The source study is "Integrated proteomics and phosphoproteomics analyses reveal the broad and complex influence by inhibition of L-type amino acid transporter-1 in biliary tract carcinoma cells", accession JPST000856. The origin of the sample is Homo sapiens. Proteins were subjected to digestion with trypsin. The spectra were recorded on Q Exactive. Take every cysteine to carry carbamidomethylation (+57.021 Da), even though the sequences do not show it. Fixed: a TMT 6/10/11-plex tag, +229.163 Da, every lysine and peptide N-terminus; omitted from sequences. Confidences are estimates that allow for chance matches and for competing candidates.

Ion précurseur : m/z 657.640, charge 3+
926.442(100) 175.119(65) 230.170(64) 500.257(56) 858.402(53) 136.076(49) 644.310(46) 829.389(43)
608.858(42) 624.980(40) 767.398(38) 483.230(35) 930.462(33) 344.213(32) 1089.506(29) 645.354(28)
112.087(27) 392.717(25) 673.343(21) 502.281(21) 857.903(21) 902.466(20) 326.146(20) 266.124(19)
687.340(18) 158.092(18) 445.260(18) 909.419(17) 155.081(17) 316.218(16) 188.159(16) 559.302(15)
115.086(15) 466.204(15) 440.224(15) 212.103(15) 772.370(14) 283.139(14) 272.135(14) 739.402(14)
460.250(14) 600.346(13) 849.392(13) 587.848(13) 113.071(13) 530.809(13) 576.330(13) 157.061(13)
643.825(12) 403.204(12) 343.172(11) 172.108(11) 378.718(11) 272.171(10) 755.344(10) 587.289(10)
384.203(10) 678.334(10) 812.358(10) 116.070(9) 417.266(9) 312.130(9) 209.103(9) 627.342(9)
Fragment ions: 175.119 y1; 403.204 y4; 500.257 y5; 587.289 y6; 644.310 y7; 772.370 y8; 829.389 y9; 926.442 y10; 1089.506 y11; 344.213 b1; 445.260 b2; 502.281 b3; 559.302 b4; 158.092 y1-NH3; 272.135 y2-NH3; 483.230 y5-NH3; 755.344 y8-NH3; 812.358 y9-NH3; 909.419 y10-NH3; 392.717 b6-H3PO4^2; 643.825 b11-H3PO4^2; 687.340 b12-H3PO4^2; 316.218 a1; 417.266 a2; 624.980 p-H3PO4^3; 155.081 int PG; 212.103 int PGG; 283.139 int PGQ; 326.146 int PGGN; 112.087 immonium R-NH3; 136.076 immonium Y; 230.170 intact tag
Assignment: NTGGS[Phospho]RYPGQGSPGGNR
Probability: 99%
Modified residues: phosphorylation on S5
Calculated mass: 1969.8959 Da
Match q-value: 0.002
Protein match: Major prion protein (PRNP, P04156)
Position in protein: 32-48
Organism: Homo sapiens
Neutral mass: 1969.898 Da
Cleavage: one end was not made by the enzyme